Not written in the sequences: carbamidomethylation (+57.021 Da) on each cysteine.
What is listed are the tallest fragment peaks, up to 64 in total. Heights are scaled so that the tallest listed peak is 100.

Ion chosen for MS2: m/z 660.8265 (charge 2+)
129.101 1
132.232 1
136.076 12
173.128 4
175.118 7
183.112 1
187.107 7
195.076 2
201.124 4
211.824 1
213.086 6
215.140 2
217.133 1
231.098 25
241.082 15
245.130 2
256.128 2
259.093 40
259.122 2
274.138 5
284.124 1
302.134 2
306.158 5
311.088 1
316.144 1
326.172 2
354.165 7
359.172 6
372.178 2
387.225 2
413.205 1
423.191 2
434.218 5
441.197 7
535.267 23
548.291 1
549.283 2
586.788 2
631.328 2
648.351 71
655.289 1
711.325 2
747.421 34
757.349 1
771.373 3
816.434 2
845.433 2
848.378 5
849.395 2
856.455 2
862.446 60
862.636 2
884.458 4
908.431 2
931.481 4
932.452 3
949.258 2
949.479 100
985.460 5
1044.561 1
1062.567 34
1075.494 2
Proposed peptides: {"EELSN(+0.98)VLTQMR": "confident"}
Molecular formula: C54H93N15O21S
Calculated monoisotopic mass: 1319.6391 Da
Precursor mass error: -0.5 ppm
Bonds covered: 9 of 10
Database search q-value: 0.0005
Order not fixed by the main ion series: none
Ion assignments: {"175.118": "y1", "306.158": "y2", "434.218": "y3", "535.267": "y4", "648.351": "y5", "747.421": "y6", "862.446": "y7", "949.479": "y8", "1062.567": "y9", "259.093": "b2", "372.178": "b3", "631.328": "y5-NH3", "932.452": "y8-NH3", "1044.561": "y9-H2O", "241.082": "b2-H2O", "354.165": "b3-H2O", "441.197": "b4-H2O", "655.289": "b6-H2O", "231.098": "a2", "173.128": "int(LS-CO)", "183.112": "int(LS-H2O)", "201.124": "int(LS)", "215.140": "int(LT)", "284.124": "int(SN(+0.98)V-H2O)", "302.134": "int(SN(+0.98)V)"}

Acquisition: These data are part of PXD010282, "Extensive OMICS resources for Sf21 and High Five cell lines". Species listed for the study: Spodoptera frugiperda and Trichoplusia ni. Sample details: strain: High Five; material: cells; extract: tryptic peptides, high pH reversed-phase prefractionated; method: MaxQuant Andromeda peak list, HCD FTMS. The digestion used trypsin. Fragment peaks have been charge-reduced to 1+ wherever their charge could be determined.